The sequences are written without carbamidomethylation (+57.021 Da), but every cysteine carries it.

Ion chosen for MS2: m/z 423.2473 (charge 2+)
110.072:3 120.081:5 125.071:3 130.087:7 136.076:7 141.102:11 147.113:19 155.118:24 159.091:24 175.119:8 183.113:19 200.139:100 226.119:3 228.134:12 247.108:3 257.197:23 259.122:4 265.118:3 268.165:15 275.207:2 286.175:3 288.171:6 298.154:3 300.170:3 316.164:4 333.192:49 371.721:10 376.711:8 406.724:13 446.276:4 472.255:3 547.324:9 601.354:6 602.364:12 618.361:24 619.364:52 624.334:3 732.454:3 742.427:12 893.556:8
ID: NIATIWK (prob. 0.99)
Monoisotopic mass: 844.4807 Da; Error: -0.8 ppm; Intensity explained: 52%; Bond coverage: 5 of 6; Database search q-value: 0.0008; Measured neutral mass: 844.480 Da; Residues whose order the peaks leave open: N1-I2
What each peak is: 200.139 (a2), 333.192 (y2), 618.361 (y5), 159.091 (imm W), 147.113 (y1), 268.165 (internal IAT-H2O), 228.134 (b2), 547.324 (y4), 130.087 (y1-NH3), 446.276 (y3), 316.164 (y2-NH3), 286.175 (internal IAT), 472.255 (internal ATIW), 300.170 (internal IW)

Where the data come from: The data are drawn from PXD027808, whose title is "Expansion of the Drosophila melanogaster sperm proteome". Origin (species): Drosophila melanogaster. Recorded for this sample: strain: w1118; material: sperm from seminal vesicles; time: 7 days old; medium: cornmeal medium. Proteins were cut into peptides with trypsin. Instrument | Q Exactive.